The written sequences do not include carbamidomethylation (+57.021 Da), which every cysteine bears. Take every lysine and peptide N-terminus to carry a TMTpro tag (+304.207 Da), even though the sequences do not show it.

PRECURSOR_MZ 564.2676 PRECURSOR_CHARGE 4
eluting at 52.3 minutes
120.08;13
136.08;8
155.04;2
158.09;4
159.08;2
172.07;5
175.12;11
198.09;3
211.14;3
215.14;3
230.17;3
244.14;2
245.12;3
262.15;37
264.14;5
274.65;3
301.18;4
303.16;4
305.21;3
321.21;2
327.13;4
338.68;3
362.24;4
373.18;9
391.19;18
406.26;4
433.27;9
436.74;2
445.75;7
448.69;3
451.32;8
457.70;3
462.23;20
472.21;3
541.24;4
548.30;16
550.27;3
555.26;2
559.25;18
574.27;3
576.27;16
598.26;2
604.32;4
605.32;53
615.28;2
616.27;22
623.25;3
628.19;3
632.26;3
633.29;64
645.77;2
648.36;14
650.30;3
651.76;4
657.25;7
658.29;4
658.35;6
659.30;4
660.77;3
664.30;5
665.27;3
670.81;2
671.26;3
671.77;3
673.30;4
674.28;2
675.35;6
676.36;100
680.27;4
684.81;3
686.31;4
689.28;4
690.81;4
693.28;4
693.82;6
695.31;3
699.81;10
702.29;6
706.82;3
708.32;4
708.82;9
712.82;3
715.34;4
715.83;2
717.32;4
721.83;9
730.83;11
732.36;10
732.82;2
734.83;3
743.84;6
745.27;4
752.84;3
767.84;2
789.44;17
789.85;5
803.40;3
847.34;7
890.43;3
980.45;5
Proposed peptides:
1. ADGGAASQDESSAAAAAAADSR (highly likely)
Formula: C82[13C]7H145N27[15N]2O39
Theoretical neutral mass: 2253.0430 Da
Precursor mass error: -0.8 ppm
Intensity explained: 35%
Backbone bonds with an ion: 7 of 21
Organism: Mus musculus
Assigned peaks: y1-NH3 158.09, y1 175.12, y2-H2O 244.14, y2-NH3 245.12, y2 262.15, intact tag 305.21, b3 548.30, b4 605.32, a5 648.36, b5-H2O 658.35, b5 676.36, y8-NH3 715.34, y8 732.36, y17++ 789.85, y9 803.40

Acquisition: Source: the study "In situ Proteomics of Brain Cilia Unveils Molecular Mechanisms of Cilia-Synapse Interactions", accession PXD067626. Species of origin: Mus musculus. Sample conditions: extract: streptavidin-enriched biotinylated proteins; fraction: fraction 2. Proteins were proteolysed with trypsin. Dissociation method: HCD.